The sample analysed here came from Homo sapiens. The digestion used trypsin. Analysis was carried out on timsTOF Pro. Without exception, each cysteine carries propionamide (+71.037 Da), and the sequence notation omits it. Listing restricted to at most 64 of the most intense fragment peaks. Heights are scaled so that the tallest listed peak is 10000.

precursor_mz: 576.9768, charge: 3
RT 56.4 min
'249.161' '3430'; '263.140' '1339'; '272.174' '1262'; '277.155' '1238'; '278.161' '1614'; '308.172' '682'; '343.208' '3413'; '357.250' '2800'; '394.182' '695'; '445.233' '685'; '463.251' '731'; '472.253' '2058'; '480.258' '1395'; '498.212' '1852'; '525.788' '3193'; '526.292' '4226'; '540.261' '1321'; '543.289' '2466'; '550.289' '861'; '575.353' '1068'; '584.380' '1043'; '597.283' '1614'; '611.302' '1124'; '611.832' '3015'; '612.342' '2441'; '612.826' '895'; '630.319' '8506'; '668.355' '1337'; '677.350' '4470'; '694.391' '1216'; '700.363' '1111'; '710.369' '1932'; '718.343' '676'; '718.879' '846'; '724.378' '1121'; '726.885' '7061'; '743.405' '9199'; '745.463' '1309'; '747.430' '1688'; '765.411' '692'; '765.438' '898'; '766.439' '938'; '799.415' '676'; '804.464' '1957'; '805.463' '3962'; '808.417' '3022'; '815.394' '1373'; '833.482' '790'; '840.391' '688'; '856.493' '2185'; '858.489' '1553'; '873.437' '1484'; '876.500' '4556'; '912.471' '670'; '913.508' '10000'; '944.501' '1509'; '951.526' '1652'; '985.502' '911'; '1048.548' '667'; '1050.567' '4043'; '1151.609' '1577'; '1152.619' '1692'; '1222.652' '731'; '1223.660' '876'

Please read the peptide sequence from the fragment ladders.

Precursor at m/z 576.9768 and 3+, hence neutral mass 1727.909 Da.

From a start of water plus a proton (19.018), the y ions read from the C-terminal end:
y2 272.174: +253.156 = possibly P + R (order not shown)
y3 343.208: +71.034 = A
y4 472.253: +129.045 = E
y5 543.289: +71.036 = A
y6 630.319: +87.030 = S
y7 743.405: +113.086 = L/I
y8 856.493: +113.088 = L/I
y9 913.508: +57.015 = G
y10 1050.567: +137.059 = H
y11 1151.609: +101.042 = T
y12 1222.652: +71.043 = A
From: last y ion; to: whole peptide (MH+); difference: 506.26 = an unresolved gap

b series, N-terminal residue first, counted from a proton (1.007):
b2 277.155: +276.148 = possibly L/I + Y (order not shown)
b? 873.437: +596.282 = an unresolved gap

Across the two ladders, b 277.155 to the complement of y 1222.652: 230.12 = possibly M + V (order not shown)

Together the steps give (276.148 Da)(230.12 Da)ATHGLLSAEA(253.156 Da), with each open stretch written as its mass. L is written for L/I.

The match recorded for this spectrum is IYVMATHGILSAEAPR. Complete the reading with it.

276.148: IY, 276.147 by calculation
230.12: VM, 230.109 by calculation
253.156: PR, 253.154 by calculation
Total: 1727.903 Da calculated, 1727.909 Da from the precursor.

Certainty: almost certain
Matched peaks: a2 at 249.161 | y5-18^2 at 263.140 | y2 at 272.174 | b2 at 277.155 | int. HGI at 308.172 | y3 at 343.208 | int. YVM at 394.182 | y4 at 472.253 | y10^2 at 525.788 | y5 at 543.289 | y12^2 at 611.832 | y6 at 630.319 | y13^2 at 677.350 | y14^2 at 726.885 | y7 at 743.405 | y15-18^2 at 799.415 | y15^2 at 808.417 | y8 at 856.493 | b8 at 873.437 | y9 at 913.508 | y10 at 1050.567 | y11 at 1151.609 | y11 isotope at 1152.619 | y12 at 1222.652 | y12 isotope at 1223.660
Looks chimeric with: SNFGYNIPLK, charge 2, m/z 576.81; its peaks: y3 at 357.250 | y5 at 584.380 | y7 at 804.464 | y8 at 951.526